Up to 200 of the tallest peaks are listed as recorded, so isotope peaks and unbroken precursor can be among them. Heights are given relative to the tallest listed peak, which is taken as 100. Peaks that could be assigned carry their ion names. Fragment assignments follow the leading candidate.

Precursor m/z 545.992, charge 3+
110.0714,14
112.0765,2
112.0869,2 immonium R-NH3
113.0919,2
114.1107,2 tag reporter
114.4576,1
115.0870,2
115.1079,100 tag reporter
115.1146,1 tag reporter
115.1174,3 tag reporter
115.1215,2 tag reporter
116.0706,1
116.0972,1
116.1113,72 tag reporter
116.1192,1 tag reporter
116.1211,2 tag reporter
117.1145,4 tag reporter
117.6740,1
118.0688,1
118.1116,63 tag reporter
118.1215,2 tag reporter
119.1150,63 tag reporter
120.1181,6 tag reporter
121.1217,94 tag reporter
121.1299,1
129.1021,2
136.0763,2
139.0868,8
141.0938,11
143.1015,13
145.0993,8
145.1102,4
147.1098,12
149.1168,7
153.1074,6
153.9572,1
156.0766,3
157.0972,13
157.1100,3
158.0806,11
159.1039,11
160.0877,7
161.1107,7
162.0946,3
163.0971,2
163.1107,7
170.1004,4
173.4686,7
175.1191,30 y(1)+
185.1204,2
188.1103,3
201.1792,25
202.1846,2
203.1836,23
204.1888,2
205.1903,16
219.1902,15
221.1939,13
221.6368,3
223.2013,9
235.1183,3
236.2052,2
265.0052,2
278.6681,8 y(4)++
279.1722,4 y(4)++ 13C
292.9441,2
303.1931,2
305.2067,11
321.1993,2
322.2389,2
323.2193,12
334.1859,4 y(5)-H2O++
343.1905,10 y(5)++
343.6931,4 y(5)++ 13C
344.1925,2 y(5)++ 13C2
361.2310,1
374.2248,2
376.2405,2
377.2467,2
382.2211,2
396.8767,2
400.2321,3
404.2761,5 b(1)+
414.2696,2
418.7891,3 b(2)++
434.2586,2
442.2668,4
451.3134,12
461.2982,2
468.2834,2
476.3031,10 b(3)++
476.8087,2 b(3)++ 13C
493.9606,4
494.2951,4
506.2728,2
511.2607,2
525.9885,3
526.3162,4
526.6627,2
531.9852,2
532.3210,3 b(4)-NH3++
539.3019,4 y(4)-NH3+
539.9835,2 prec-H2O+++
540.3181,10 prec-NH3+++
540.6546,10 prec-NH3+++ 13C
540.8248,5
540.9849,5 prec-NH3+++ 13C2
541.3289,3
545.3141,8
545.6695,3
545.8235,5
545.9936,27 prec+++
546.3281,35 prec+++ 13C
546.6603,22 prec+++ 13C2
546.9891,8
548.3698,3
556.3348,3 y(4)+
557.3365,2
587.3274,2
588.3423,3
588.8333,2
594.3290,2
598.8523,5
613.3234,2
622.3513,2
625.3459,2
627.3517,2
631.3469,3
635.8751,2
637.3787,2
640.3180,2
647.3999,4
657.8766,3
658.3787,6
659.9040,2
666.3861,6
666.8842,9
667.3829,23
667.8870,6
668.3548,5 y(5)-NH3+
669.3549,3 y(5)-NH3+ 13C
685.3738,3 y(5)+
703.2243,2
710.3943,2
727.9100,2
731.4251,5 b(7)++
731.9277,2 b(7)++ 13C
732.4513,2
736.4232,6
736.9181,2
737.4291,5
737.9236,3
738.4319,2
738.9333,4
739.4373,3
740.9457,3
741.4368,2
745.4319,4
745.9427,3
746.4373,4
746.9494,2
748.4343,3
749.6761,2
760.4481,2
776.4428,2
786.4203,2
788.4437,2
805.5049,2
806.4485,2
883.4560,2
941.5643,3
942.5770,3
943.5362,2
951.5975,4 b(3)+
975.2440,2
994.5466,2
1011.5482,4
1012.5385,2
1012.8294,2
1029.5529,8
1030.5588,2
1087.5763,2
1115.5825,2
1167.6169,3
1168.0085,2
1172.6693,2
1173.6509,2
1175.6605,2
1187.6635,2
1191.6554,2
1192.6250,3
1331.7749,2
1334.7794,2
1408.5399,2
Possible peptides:
1) [iTRAQ8plex]-VK[iTRAQ8plex]DEPQRR, fairly high, 90%
Mods: an iTRAQ 8-plex tag on the N-terminus and an iTRAQ 8-plex tag on K2; Elemental formula: C56[13C]14H122N22[15N]2O20; Monoisotopic mass: 1634.9678 Da; Bond coverage: 5 of 7; Order not fixed by the main ion series: P5-R7

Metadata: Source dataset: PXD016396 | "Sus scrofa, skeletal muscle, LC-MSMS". The sample under study is from Sus scrofa domesticus. The protease used was trypsin. Acquired on Orbitrap Fusion with HCD.